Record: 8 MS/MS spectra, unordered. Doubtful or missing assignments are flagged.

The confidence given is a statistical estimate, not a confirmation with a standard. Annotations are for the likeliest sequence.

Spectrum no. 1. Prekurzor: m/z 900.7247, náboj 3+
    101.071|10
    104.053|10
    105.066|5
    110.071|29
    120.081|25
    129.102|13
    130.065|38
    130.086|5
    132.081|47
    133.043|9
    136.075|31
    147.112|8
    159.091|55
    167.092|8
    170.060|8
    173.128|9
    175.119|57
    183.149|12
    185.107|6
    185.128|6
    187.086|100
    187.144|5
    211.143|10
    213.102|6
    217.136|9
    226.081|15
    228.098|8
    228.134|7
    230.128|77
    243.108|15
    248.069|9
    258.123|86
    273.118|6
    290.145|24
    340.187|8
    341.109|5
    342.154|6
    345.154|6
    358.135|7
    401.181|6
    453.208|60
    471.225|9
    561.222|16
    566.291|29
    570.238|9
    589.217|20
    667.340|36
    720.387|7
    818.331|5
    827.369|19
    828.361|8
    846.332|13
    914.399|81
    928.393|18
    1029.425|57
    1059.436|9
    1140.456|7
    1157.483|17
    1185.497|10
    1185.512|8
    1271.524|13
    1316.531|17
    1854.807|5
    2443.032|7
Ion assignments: none
Putative IDs: unknown

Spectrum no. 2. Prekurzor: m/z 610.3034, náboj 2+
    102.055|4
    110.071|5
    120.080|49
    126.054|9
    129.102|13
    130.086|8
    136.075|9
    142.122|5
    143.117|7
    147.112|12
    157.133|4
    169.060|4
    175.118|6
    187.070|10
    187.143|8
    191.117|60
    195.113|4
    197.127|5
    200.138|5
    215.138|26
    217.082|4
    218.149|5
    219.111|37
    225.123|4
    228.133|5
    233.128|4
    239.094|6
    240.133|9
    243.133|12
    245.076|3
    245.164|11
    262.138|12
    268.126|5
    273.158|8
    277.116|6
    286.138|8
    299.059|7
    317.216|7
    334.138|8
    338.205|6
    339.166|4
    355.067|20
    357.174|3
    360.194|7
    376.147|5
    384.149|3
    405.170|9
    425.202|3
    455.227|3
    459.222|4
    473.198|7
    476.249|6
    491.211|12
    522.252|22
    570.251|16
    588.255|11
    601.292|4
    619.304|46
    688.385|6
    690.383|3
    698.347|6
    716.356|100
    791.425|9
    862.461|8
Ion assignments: none
Putative IDs: unassigned

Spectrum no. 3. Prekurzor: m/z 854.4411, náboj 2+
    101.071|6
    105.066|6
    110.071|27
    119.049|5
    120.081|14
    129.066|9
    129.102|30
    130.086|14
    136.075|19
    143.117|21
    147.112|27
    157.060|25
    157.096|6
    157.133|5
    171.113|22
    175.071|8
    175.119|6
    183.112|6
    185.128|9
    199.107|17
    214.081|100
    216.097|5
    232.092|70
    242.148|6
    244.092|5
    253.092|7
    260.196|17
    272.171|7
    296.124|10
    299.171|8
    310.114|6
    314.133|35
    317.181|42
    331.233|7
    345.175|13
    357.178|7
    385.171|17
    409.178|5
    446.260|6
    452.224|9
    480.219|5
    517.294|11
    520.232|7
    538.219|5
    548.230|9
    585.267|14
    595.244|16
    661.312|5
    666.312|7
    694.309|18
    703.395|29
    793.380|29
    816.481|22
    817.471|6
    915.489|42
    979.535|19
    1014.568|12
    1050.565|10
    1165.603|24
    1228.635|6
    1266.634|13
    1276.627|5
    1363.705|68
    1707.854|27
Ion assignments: none
Putative IDs: no reliable match

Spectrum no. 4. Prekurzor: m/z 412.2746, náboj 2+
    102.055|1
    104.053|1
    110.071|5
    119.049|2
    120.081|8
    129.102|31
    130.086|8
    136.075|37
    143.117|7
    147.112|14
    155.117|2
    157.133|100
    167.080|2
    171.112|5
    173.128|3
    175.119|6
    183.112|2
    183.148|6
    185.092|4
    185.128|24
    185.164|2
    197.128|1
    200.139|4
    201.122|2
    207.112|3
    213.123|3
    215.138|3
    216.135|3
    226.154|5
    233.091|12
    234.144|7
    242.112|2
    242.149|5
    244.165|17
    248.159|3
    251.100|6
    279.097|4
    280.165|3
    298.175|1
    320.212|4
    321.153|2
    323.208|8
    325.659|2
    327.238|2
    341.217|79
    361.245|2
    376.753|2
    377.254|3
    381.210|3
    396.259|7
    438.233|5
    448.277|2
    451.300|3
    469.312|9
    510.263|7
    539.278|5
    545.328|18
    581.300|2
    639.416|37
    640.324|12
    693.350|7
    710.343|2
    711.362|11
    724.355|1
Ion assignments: y1 +K = 147.112; y2 +P = 244.165; y3 +P = 341.217; y4 +K = 469.312; y6 +GI = 639.416; y6^2 = 320.212; y7^2 +I = 376.753; b2 +AI = 185.128; b3 +G = 242.149; y1-18 = 129.102; y1-17 = 130.086; y2-18 = 226.154; y3-18 = 323.208; y4-18 = 451.300; a2 = 157.133; IG-28 internal = 143.117; IG internal = 171.112; GIKP internal = 396.259
Putative IDs:
1. AIGIKPPK (0.98)
Elemental formula: C39H70N10O9; Monoisotopic mass: 822.5327 Da; Order taken from the database: none

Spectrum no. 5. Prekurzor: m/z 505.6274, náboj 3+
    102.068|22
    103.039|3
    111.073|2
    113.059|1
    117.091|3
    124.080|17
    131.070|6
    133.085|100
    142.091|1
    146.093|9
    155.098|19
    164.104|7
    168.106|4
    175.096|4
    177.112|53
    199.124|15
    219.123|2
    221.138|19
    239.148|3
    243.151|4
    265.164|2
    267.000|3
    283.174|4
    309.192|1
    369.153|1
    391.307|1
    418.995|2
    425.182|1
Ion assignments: none
Putative IDs: unknown

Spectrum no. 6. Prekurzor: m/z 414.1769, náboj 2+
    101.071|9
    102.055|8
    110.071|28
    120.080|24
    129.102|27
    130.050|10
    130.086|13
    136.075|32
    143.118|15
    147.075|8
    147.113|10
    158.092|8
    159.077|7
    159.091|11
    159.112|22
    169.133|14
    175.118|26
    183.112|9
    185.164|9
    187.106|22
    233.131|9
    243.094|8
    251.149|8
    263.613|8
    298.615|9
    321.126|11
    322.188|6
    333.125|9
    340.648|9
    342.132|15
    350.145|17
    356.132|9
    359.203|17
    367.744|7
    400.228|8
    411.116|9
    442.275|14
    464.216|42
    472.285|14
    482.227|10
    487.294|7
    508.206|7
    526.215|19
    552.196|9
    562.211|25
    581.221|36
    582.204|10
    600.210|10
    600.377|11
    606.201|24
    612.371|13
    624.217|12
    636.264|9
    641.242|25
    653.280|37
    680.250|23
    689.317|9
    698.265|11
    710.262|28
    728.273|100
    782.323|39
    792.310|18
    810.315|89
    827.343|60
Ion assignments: none
Putative IDs: no peptide assigned

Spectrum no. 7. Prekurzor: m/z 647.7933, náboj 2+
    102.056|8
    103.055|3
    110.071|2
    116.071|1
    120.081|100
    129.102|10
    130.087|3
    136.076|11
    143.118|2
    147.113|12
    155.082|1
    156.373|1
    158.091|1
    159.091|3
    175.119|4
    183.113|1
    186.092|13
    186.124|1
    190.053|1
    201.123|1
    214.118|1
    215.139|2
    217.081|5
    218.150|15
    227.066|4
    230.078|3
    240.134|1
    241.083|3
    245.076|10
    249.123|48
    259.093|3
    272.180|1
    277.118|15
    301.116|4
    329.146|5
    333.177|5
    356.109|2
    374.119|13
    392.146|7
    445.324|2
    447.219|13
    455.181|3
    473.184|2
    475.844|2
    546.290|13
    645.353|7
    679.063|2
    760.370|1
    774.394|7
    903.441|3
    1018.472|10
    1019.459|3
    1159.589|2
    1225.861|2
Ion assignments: none
Putative IDs: unknown

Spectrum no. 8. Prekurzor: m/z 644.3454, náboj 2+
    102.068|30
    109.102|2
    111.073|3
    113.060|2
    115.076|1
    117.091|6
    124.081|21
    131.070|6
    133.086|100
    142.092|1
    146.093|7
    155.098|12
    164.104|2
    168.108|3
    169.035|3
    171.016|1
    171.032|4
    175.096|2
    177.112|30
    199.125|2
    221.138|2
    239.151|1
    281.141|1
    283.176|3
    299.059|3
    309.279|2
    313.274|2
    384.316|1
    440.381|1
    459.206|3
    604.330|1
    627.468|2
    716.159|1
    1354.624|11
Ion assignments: none
Putative IDs: unknown

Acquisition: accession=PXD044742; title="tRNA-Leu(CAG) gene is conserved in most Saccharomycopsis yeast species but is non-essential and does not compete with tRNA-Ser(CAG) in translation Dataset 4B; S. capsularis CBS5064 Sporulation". In terms of species, the sample is from Saccharomycopsis capsularis. The sample was digested using trypsin. Data were collected on Q Exactive. Fragments with a clear isotope pattern were recalculated as singly charged ions.